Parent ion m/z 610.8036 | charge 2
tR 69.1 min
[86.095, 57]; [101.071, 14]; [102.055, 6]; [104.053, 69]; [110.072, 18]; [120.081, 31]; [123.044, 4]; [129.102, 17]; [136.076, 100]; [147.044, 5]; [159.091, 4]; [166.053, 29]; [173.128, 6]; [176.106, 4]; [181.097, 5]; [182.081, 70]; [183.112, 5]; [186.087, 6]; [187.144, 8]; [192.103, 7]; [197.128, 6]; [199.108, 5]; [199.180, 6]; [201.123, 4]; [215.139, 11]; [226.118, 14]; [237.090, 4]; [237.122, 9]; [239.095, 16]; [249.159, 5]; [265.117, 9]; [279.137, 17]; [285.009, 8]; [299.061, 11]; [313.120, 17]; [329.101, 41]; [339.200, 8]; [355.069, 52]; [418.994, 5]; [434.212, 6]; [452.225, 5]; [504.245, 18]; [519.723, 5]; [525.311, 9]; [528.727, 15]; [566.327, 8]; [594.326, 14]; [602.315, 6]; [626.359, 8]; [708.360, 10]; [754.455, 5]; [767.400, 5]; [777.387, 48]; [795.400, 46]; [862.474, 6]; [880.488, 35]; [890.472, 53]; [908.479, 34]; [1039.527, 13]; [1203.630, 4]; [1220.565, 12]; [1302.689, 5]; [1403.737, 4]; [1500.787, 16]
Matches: {"LTELHGGSIMY": "99%"}
Modifications: none; Formula: C54H85N13O17S; Calculated mass: 1219.5907 Da; Error: +1.6 ppm; Cleavages seen: 6 of 10; Organism: Homo sapiens
Peak labels: [(86.095, "imm L/I"), (102.055, "imm E"), (104.053, "imm M"), (110.072, "imm H"), (136.076, "imm Y"), (173.128, "int SI-CO"), (182.081, "y1"), (183.112, "int SI-H2O"), (187.144, "a2"), (197.128, "b2-H2O"), (201.123, "int SI"), (215.139, "b2"), (313.120, "y2"), (566.327, "a5"), (594.326, "b5"), (708.360, "b7"), (767.400, "a8"), (777.387, "b8-H2O"), (795.400, "b8"), (880.488, "a9"), (890.472, "b9-H2O"), (908.479, "b9"), (1039.527, "b10")]

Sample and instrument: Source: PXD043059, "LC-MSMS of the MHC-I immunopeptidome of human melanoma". The sample under study is from Homo sapiens. Sample details: extract: MHC class I immunoprecipitated peptides. No protease was added before measurement. What were the spectra measured on? orbitrap.